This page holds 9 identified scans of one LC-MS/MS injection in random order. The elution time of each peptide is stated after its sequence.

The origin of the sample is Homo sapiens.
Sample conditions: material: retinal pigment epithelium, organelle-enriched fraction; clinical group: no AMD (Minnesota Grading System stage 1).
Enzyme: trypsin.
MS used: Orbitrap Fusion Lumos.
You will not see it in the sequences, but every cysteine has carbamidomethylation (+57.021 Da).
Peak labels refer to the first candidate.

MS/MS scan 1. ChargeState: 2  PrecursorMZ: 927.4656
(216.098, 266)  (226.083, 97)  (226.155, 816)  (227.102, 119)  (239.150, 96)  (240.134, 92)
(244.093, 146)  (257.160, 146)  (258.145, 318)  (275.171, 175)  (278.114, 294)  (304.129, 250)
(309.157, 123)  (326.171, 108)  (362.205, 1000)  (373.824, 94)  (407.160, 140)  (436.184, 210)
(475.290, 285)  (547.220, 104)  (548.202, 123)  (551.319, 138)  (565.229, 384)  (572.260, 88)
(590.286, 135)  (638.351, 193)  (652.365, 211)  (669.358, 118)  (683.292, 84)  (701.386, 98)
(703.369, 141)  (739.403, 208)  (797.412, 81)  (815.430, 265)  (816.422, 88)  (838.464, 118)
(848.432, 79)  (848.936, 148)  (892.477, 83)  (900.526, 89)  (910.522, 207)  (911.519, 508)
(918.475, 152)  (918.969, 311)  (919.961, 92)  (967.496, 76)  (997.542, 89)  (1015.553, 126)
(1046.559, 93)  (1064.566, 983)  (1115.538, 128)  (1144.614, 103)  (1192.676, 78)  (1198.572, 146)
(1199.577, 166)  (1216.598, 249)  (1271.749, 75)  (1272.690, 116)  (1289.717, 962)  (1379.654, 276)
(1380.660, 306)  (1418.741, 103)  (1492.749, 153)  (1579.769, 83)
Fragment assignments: 275.171: y2 +QK; 362.205: y3 +S; 475.290: y4 +I; 638.351: y5 +Y; 739.403: y6 +T; 838.464: y7 +V; 967.496: y8 +E; 1064.566: y9 +P; 1192.676: y10 +K; 1289.717: y11 +P; 1418.741: y12 +E; 848.432: y14 2+ +YN; 436.184: b4; 565.229: b5 +E; 1115.538: b10; 1216.598: b11 +T; 1379.654: b12 +Y; 1492.749: b13 +I; 1579.769: b14 +S; 257.160: y2-H2O; 258.145: y2-NH3; 1046.559: y9-H2O; 1272.690: y11-NH3; 304.129: b3-H2O; 547.220: b5-H2O; 548.202: b5-NH3; 1198.572: b11-H2O; 1199.577: b11-NH3; 918.475: prec-H2O 2+; 918.969: prec-NH3 2+; 216.098: int SQ; 226.083: int NE-H2O; 226.155: int PK; 227.102: int EP; 244.093: int NE; 278.114: int YN; 326.171: int PEV; 407.160: int YNE; 551.319: int PKPEV; 590.286: int PEVTY; 652.365: int PKPEVT; 703.369: int PEVTYI; 848.936: y14 2+ 13C; 1380.660: b12 13C
Top hit: ASYNEPKPEVTYISQK, 99%
Eluted at 39.3 min

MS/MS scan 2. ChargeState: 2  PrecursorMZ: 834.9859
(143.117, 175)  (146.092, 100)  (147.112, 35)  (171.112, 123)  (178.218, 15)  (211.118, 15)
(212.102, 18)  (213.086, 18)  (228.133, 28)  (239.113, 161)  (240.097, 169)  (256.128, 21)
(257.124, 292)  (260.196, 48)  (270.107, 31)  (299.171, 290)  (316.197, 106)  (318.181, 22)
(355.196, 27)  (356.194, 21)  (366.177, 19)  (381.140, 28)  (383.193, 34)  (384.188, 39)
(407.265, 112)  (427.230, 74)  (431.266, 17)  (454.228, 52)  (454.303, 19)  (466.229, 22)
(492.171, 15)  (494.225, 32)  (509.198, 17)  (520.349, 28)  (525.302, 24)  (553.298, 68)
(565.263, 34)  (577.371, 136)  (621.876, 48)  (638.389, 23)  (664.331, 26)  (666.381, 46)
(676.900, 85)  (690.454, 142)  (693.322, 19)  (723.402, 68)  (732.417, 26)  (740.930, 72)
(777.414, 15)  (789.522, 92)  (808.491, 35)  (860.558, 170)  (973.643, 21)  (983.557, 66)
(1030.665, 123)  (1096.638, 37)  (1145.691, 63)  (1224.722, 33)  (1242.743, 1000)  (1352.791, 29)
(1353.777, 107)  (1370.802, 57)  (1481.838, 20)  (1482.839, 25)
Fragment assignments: 147.112: y1 +K; 260.196: y2 +L; 407.265: y3 +F; 520.349: y4 +I; 577.371: y5 +G; 690.454: y6 +L; 789.522: y7 +V; 860.558: y8 +A; 973.643: y9 +L; 1030.665: y10 +G; 1145.691: y11 +D; 1242.743: y12 +P; 621.876: y12 2+; 1370.802: y13 +Q; 171.112: b2 +AV; 299.171: b3 +Q; 427.230: b4 +Q; 1352.791: y13-H2O; 1353.777: y13-NH3; 676.900: y13-H2O 2+; 1481.838: y14-NH3; 740.930: y14-H2O 2+; 143.117: a2; 213.086: int PD; 228.133: int VQ; 257.124: int QQ; 270.107: int PDG; 318.181: int GIF; 356.194: int VQQ; 383.193: int PDGL; 431.266: int LGIF; 454.228: int PDGLA; 553.298: int PDGLAV; 1482.839: y14-NH3 13C
Top hit: AVQQPDGLAVLGIFLK, 99%
Eluted at 142.4 min

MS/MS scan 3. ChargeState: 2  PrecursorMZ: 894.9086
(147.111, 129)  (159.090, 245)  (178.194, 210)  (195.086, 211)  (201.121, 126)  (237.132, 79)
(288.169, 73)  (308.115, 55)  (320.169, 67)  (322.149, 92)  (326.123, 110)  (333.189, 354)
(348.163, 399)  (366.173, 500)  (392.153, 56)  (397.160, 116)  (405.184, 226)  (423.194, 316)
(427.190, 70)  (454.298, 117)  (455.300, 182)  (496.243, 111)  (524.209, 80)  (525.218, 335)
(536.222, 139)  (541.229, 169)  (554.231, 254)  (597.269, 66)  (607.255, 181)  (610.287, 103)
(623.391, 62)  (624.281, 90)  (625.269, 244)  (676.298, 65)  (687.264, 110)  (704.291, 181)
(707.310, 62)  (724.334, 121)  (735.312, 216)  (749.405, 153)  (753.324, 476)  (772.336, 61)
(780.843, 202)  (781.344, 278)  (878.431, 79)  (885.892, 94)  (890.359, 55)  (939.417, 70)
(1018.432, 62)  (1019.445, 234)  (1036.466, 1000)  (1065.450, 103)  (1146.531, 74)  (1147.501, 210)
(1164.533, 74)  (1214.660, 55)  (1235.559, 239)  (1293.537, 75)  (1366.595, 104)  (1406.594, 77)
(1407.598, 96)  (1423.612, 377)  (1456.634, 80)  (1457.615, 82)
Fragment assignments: 147.111: y1 +K; 333.189: y2 +W; 496.243: y3 +Y; 610.287: y4 +N; 724.334: y5 +N; 939.417: y7 +SQ; 1036.466: y8 +P; 1164.533: y9 +Q; 1235.559: y10 +A; 1366.595: y11 +M; 1423.612: y12 +G; 780.843: y13 2+ +H; 366.173: b3 +EVH; 423.194: b4 +G; 554.231: b5 +M; 625.269: b6 +A; 753.324: b7 +Q; 1065.450: b10 +PSQ; 1293.537: b12 +NN; 707.310: y5-NH3; 1019.445: y8-NH3; 1146.531: y9-H2O; 1147.501: y9-NH3; 1406.594: y12-NH3; 772.336: y13-NH3 2+; 348.163: b3-H2O; 405.184: b4-H2O; 536.222: b5-H2O; 607.255: b6-H2O; 735.312: b7-H2O; 201.121: a2; 885.892: prec-H2O 2+; 195.086: int HG; 237.132: int VH; 326.123: int HGM; 392.153: int NNY; 397.160: int HGMA; 427.190: int PSQN; 541.229: int PSQNN; 704.291: int PSQNNY; 159.090: imm W; 781.344: y13 2+ 13C; 1407.598: y12-NH3 13C
Top hit: EVHGMAQPSQNNYWK, 99%
Eluted at 35.9 min

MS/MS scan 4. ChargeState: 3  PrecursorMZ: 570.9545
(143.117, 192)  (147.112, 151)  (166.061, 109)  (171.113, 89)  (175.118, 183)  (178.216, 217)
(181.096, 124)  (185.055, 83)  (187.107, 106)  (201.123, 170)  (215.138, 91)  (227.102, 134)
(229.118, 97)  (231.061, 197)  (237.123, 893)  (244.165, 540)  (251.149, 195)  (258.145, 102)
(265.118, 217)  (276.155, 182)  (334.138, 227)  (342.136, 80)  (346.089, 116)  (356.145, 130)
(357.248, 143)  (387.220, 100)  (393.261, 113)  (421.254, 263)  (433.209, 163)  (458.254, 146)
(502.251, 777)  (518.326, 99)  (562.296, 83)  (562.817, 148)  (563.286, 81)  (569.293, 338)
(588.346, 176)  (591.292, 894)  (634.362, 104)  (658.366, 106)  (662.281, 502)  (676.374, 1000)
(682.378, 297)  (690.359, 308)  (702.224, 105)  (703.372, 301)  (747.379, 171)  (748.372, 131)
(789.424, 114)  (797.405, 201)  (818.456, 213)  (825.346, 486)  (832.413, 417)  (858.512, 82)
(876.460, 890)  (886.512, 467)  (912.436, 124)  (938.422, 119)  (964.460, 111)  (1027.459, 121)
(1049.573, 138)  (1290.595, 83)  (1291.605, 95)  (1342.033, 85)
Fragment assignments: 147.112: y1 +K; 276.155: y2 +E; 502.251: y4 +PE; 662.281: y5 +C; 825.346: y6 +Y; 938.422: y7 +L; 1290.595: y11; 171.113: b2 +AV; 421.254: b4 +LH; 676.374: b7 +PTG; 387.220: b8 2+ +P; 886.512: b9 +L; 1049.573: b10 +Y; 258.145: y2-H2O; 658.366: b7-H2O; 143.117: a2; 393.261: a4; 858.512: a9; 356.145: int PEE; 1291.605: y11 13C
Top hit: AVLHPTGPLYCPEEK, 99%
Eluted at 47.4 min

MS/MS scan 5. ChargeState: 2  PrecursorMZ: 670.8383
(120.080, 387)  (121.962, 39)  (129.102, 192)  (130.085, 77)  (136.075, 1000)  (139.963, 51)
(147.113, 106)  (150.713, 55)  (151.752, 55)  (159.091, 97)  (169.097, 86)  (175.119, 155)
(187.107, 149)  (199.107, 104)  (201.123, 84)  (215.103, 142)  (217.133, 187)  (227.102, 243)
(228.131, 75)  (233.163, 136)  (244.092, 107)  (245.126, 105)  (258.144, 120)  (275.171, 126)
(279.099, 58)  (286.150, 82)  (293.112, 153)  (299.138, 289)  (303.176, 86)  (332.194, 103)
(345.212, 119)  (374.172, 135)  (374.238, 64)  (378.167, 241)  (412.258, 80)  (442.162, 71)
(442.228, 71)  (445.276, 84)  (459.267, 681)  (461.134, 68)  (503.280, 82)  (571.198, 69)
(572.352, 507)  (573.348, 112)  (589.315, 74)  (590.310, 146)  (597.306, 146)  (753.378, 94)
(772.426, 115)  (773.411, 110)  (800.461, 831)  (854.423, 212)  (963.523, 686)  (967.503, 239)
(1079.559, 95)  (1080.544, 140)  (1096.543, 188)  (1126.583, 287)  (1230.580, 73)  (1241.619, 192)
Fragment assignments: 147.113: y1 +K; 275.171: y2 +Q; 503.280: y4 +LD; 590.310: y5 +S; 753.378: y6 +Y; 854.423: y7 +T; 967.503: y8 +I; 1096.543: y9 +E; 597.306: y10 2+ +P; 245.126: b2 +FP; 374.172: b3 +E; 129.102: y1-H2O; 130.085: y1-NH3; 258.144: y2-NH3; 217.133: a2; 120.080: imm F; 136.075: imm Y
Top hit: FPEITYSLDQK, 99%
Probably mixed in: VDYYEVLGVQR, charge 2, m/z 670.85; its peaks: 175.119: y1; 215.103: b2; 303.176: y2; 378.167: b3; 459.267: y4; 572.352: y5; 800.461: y7; 963.523: y8; 1126.583: y9; 1241.619: y10
Eluted at 81.6 min

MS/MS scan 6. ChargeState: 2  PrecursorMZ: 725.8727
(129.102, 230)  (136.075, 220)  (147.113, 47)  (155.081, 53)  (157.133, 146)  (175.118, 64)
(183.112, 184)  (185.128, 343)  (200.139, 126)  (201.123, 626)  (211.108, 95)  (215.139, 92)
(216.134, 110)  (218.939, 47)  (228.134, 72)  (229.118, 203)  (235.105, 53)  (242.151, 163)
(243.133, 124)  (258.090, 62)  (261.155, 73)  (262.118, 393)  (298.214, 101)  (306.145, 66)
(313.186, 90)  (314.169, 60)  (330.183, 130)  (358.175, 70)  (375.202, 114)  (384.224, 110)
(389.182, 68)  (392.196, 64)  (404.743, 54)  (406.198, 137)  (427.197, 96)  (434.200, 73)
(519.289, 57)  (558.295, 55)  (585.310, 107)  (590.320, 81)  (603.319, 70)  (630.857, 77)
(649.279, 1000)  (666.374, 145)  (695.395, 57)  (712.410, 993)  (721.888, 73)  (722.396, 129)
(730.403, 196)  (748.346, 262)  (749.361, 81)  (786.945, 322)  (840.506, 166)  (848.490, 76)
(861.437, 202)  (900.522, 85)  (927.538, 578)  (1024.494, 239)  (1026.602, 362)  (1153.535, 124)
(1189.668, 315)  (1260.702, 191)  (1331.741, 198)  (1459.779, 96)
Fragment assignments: 147.113: y1 +K; 261.155: y2 +N; 392.196: y3 +M; 649.279: y5 +PC; 748.346: y6 +V; 861.437: y7 +I; 1024.494: y8 +Y; 1153.535: y9 +E; 185.128: b2 +LA; 298.214: b3 +L; 590.320: b5 +EY; 129.102: y1-H2O; 157.133: a2; 314.169: int ALE; 406.198: int LEY; 136.075: imm Y
Top hit: LALEYIVPCMNK, 99%
Probably mixed in: EVFNILQAAYVSKPGAQLAR, charge 3, m/z 725.73; its peaks: 175.118: y1; 229.118: b2; 712.410: y7; 840.506: y8; 927.538: y9; 1026.602: y10; 1189.668: y11; 1260.702: y12; 1331.741: y13
Eluted at 107.0 min

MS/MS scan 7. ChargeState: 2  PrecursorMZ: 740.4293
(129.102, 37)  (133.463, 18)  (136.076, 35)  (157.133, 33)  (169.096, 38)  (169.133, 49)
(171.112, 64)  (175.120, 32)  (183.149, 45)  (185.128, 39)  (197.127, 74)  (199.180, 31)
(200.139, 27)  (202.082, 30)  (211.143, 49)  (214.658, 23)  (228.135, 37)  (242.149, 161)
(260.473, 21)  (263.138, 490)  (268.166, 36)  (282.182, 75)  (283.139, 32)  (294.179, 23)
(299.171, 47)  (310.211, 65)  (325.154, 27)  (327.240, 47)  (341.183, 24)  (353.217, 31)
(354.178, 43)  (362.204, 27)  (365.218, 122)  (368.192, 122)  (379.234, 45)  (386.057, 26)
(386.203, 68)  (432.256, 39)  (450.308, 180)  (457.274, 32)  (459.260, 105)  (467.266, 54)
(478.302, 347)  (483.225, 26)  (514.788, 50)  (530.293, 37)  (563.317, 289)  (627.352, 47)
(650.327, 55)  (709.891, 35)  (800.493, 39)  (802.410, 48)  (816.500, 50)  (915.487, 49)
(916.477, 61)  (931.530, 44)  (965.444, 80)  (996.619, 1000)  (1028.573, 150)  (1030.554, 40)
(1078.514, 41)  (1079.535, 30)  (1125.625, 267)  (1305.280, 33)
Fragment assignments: 175.120: y1 +R; 432.256: y4 +GSL; 816.500: y8; 931.530: y9 +D; 1028.573: y10 +P; 514.788: y10 2+; 1125.625: y11 +P; 563.317: y11 2+; 171.112: b2 +LG; 242.149: b3 +A; 282.182: int ALP; 379.234: int ALPP
Top hit: LGALPPDIGTLGSLR, 99%
Probably mixed in: ALNSVPVIIAAVGTR, charge 2, m/z 740.94; its peaks: 185.128: b2; 299.171: b3; 386.203: b4; 800.493: y8; 996.619: y10
Eluted at 111.6 min

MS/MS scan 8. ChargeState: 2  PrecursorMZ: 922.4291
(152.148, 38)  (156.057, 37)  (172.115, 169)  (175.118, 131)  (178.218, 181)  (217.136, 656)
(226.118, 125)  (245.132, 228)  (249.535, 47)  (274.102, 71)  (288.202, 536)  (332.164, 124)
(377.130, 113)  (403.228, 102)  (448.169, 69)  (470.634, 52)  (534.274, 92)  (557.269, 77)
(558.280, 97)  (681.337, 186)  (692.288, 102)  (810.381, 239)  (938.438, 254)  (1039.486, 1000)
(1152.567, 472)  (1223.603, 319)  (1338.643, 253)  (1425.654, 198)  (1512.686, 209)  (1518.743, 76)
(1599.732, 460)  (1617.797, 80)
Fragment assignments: 175.118: y1 +R; 288.202: y2 +L; 403.228: y3 +D; 534.274: y4 +M; 681.337: y5 +F; 810.381: y6 +E; 938.438: y7 +Q; 1039.486: y8 +T; 1152.567: y9 +I; 1223.603: y10 +A; 1338.643: y11 +D; 1425.654: y12 +S; 1512.686: y13 +S; 1599.732: y14 +S; 245.132: b2 +ML; 332.164: b3 +S; 692.288: b7; 217.136: a2; 274.102: int SDA; 377.130: int SSSD
Top hit: MLSSSDAITQEFMDLR, 99%
Eluted at 122.4 min

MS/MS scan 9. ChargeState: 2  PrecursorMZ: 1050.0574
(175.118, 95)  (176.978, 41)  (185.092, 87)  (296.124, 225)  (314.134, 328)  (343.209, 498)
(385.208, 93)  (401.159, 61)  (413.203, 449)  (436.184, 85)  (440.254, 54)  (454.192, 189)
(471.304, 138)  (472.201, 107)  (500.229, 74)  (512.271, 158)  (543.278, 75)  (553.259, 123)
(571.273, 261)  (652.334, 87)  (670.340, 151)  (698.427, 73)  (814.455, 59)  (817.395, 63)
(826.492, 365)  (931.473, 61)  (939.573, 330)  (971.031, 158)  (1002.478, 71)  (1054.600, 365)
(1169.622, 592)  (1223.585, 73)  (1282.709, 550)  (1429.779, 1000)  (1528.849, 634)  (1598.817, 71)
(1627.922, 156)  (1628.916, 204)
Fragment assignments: 175.118: y1 +R; 343.209: y3 +PA; 471.304: y4 +K; 698.427: y6 +NL; 826.492: y8 +GA; 939.573: y9 +I; 1054.600: y10 +D; 1169.622: y11 +D; 1282.709: y12 +L; 1429.779: y13 +F; 1528.849: y14 +V; 1627.922: y15 +V; 814.455: y15 2+; 971.031: y18 2+ +PSE; 472.201: b5; 571.273: b6 +V; 670.340: b7 +V; 817.395: b8 +F; 454.192: b5-H2O; 553.259: b6-H2O; 652.334: b7-H2O; 543.278: a6; 185.092: int SP; 296.124: int PSE-H2O; 314.134: int PSE; 413.203: int PSEV; 512.271: int PSEVV; 1628.916: y15 13C
Top hit: ASPSEVVFLDDIGANLKPAR, 99%
Eluted at 112.5 min